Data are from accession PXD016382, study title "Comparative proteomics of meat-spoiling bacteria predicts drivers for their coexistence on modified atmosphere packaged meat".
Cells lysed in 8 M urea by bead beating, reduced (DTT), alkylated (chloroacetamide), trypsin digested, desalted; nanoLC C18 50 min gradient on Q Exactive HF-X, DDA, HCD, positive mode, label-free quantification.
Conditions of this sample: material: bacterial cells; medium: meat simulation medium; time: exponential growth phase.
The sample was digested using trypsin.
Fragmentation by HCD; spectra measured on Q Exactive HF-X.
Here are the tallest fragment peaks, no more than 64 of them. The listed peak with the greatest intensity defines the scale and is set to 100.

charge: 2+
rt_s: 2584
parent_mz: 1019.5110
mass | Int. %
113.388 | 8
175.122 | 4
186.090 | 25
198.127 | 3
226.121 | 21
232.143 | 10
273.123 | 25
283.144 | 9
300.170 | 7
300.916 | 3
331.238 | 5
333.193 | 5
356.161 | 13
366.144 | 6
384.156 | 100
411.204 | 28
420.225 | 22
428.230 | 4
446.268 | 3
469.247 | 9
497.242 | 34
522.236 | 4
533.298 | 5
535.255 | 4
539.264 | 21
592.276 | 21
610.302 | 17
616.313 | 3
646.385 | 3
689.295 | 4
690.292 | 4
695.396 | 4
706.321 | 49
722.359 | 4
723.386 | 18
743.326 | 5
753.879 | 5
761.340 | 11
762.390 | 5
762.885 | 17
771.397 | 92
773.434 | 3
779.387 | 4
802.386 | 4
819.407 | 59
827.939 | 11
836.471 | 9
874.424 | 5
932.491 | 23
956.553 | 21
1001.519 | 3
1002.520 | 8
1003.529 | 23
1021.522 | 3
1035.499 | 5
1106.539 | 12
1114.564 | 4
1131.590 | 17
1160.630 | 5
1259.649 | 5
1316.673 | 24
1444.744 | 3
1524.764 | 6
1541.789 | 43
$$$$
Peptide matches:
1. [-17.0265]-QSGQLPQGQQAIINGDSTGR, 0.99
Modified residues: cyclisation to pyroglutamate on the N-terminus; Chemical formula: C83H136N28O32; Monoisotopic mass: 2036.9875 Da; Precursor error: +9.8 ppm; Share of listed intensity explained: 84%; Cleavages seen: 16 of 19
Fragment assignments: 175.12 -> y1; 232.14 -> y2; 333.19 -> y3; 420.23 -> y4; 535.26 -> y5; 592.28 -> y6; 706.32 -> y7; 819.41 -> y8; 932.49 -> y9; 1003.53 -> y10; 1131.59 -> y11; 1259.65 -> y12; 1316.67 -> y13; 1444.74 -> y14; 1541.79 -> y15; 771.40 -> y15++; 827.94 -> y16++; 384.16 -> b4; 497.24 -> b5; 722.36 -> b7; 1035.50 -> b10; 1106.54 -> b11; 689.30 -> y7-NH3; 802.39 -> y8-NH3; 1114.56 -> y11-NH3; 1524.76 -> y15-NH3; 762.39 -> y15-H2O++; 762.89 -> y15-NH3++; 366.14 -> b4-H2O; 356.16 -> a4; 469.25 -> a5; 186.09 -> int GQ; 198.13 -> int PQ-CO; 226.12 -> int PQ; 273.12 -> int SGQ; 283.14 -> int PQG; 411.20 -> int PQGQ; 539.26 -> int PQGQQ; 610.30 -> int PQGQQA